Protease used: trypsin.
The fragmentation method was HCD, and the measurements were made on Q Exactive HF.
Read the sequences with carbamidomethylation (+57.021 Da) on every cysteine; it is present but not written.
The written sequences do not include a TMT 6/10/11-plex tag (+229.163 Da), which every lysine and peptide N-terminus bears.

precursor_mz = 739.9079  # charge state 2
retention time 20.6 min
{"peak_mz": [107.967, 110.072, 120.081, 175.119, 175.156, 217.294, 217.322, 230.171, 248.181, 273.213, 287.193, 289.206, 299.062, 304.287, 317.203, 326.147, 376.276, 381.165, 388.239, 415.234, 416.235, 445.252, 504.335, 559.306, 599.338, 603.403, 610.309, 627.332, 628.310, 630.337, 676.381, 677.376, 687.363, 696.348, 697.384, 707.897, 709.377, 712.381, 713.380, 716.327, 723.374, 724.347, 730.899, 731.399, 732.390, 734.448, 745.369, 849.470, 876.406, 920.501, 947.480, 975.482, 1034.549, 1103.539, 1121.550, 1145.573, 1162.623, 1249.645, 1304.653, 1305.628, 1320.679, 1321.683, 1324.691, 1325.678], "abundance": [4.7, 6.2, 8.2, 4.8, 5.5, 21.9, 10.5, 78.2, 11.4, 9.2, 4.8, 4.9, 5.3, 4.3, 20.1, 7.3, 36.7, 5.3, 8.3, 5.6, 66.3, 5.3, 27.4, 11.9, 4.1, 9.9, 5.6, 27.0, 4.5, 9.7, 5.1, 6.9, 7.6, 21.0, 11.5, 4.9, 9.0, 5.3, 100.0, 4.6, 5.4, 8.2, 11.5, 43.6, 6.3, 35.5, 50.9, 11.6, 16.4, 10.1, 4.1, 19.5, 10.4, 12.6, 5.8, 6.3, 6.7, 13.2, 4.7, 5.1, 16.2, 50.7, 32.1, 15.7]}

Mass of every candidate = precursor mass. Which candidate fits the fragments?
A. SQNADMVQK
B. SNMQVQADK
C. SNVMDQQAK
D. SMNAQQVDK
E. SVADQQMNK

Answer: A

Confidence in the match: 99%
Marked peaks: {"whole tag": 230.171, "a1": 289.206, "b1": 317.203, "y1": 376.276, "y5-H2O^2": 416.235, "y2": 504.335, "b3": 559.306, "y3": 603.403, "b4": 630.337, "prec-H2O^2": 730.899, "prec-NH3^2": 731.399, "y4": 734.448, "b5": 745.369, "y5": 849.470, "b6": 876.406, "y6": 920.501, "a7": 947.480, "b7": 975.482, "y7": 1034.549, "b8": 1103.539, "y8-NH3": 1145.573, "y8": 1162.623}